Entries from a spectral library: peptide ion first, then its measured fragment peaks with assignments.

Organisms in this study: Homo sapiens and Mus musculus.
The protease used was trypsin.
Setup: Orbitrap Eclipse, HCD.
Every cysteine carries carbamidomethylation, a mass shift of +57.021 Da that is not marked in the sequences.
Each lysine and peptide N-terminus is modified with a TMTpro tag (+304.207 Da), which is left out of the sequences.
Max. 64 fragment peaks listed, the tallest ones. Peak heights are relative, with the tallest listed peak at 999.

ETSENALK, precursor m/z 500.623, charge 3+
451.320 999 y1
751.379 472 b4
564.405 340 y2
434.257 295 b1
622.337 281 b3
604.327 263 b3-H2O
535.305 257 b2
865.422 238 b5
723.385 126 a4
305.215 122 whole tag
517.295 113 b2-H2O
226.082 85 int EN-H2O
594.342 67 a3
233.180 66
936.459 65 b6
199.071 65 int SE-H2O
733.369 64 b4-H2O
230.170 62
293.662 55
635.442 55 y3
252.098 51
450.318 50
181.476 50
406.263 49 a1
837.427 45 a5
491.279 44
158.092 44 int NA-CO
586.316 43
468.734 39
388.288 39
217.082 34 int SE
507.310 34 a2
908.464 28 a6
232.177 27
186.087 27 int NA
157.134 27
244.093 26 int EN
141.066 25
840.473 24
358.183 24
839.474 23
302.667 23
477.263 22
406.199 21
189.087 21 int TS
578.311 20
750.377 20
362.236 20
560.300 19
749.484 19 y4
313.115 18
153.066 18
845.493 17
181.061 16
563.402 16
847.411 15 b5-H2O
434.294 15 y1-NH3
171.076 15 int TS-H2O
259.151 15
433.255 14
919.434 14 b6-NH3
461.305 14
621.335 13
415.205 13
Conf.: almost certain, 99%

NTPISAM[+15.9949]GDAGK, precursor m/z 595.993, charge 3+
520.305 999 b2
508.341 532 y2
579.378 350 y3
751.426 281 y5
730.441 280 b4
419.257 273 b1
451.320 249 y1
799.463 192 b5-H2O
502.294 184 b2-H2O
461.304 177
702.446 165 a4
280.165 158 int PIS-H2O
817.473 146 b5
492.310 129 a2
309.182 129
320.091 120 int M[+15.9949]GD
305.214 119 whole tag
205.064 113 int M[+15.9949]G
694.405 110 y4
476.279 105
181.480 98
400.235 93
591.350 93
138.055 92
590.347 89
181.473 82
295.185 82
230.170 76
465.245 67
391.230 66
566.346 66
300.177 63
888.510 63 b6
834.464 61 y6-CH4SO
719.408 59
240.098 58
409.241 57
421.756 56
256.093 55
586.835 54
233.180 53
388.288 50
183.149 50
573.331 49
870.499 46 b6-H2O
391.128 45 int AM[+15.9949]GD
519.302 43
362.236 42
175.119 38
323.225 37
246.659 36
589.363 36 a3
599.347 35 b3-H2O
298.176 35 int PIS
202.053 34
617.358 34 b3
433.309 34 y1-H2O
251.651 34
414.162 33
159.076 33 int SA
244.092 32 int GDA
707.372 32
219.080 31 int AM[+15.9949]
789.479 30 a5
Conf.: almost certain, 99%